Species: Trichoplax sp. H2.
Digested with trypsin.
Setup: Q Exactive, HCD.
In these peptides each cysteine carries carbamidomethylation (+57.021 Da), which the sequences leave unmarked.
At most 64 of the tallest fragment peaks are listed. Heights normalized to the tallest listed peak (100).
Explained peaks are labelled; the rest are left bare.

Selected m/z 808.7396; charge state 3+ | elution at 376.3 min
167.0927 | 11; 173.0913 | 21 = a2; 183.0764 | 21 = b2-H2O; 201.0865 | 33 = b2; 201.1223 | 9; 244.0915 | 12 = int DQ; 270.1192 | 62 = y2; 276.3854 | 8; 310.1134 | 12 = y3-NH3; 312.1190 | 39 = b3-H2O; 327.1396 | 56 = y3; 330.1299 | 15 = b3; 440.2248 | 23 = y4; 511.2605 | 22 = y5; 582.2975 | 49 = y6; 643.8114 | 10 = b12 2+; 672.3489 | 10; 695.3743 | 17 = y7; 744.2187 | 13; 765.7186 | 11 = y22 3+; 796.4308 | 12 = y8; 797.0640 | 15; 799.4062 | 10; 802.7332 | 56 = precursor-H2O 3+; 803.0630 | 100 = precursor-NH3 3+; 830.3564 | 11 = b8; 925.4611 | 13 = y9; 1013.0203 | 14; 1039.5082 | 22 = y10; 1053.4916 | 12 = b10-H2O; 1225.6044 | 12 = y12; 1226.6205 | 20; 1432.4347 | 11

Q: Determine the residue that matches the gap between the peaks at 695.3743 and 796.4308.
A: Peak-to-peak difference 101.0565; matches threonine (T), residue mass 101.0477.

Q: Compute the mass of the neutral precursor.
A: 2423.197 Da, found by subtracting 1.00728 from the m/z and multiplying the difference by 3.

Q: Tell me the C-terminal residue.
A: N, that is, asparagine.

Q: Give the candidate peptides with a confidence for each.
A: EAEADKADQLKSVNETLAALGHN
Match confidence: confident, 99%
Lower-ranked matches: -